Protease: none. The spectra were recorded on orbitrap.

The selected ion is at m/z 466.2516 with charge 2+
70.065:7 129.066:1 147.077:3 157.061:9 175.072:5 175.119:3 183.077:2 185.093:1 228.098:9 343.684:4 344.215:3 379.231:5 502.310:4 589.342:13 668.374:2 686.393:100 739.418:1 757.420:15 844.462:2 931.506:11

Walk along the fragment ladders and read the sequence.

For precursor m/z 466.2516 and charge 2+: neutral mass 930.489 Da.

Here is the y series, read from the C-terminus and starting from water plus a proton (19.018):
y1 175.119: +156.101 = R
y? 502.310: +327.191 = unidentified residues
y? 589.342: +87.032 = S
y? 686.393: +97.051 = P
y? 757.420: +71.027 = A
y? 844.462: +87.042 = S
Remainder from the last y ion to MH+: 87.03 = S

That gives SSAPS[327.191 Da]R; these steps do not settle the rest.

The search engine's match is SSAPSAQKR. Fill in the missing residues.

327.191: AQK, 327.191 by calculation
Calculated mass 930.488 Da; observed 930.489 Da.

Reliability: 99%
Peaks accounted for: 70.065 = P immonium, 147.077 = a2, 157.061 = b2-H2O, 175.072 = b2, 175.119 = y1, 185.093 = internal PS, 228.098 = b3-H2O, 502.310 = y4, 589.342 = y5, 668.374 = y6-H2O, 686.393 = y6, 739.418 = y7-H2O, 757.420 = y7, 844.462 = y8